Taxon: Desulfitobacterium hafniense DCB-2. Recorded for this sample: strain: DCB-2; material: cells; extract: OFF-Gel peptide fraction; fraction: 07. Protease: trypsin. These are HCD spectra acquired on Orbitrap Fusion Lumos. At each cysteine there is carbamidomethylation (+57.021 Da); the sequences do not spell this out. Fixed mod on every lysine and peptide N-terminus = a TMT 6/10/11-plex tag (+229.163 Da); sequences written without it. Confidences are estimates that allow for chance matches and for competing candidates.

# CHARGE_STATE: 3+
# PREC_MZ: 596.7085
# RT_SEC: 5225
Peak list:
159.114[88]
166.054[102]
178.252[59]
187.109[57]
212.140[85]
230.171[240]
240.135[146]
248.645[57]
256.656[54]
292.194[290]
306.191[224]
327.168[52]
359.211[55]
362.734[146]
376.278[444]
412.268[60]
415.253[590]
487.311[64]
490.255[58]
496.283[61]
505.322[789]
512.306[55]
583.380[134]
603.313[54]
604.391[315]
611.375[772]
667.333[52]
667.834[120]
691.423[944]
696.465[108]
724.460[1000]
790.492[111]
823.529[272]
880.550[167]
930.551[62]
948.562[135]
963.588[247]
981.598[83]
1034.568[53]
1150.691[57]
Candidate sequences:
#1 RTTEIILDQIK - 90%
Modified residues: only the fixed ones | Chemical formula: C74[13C]8H144N18[15N]2O23 | Matched intensity: 9% | Neutral mass: 1787.104 Da | Order not shown by the fragments: R1-T2, T3-E4, I5-I10
Fragment matches:
y1	376.28
whole tag	230.17
b2	487.31
b4^2	359.21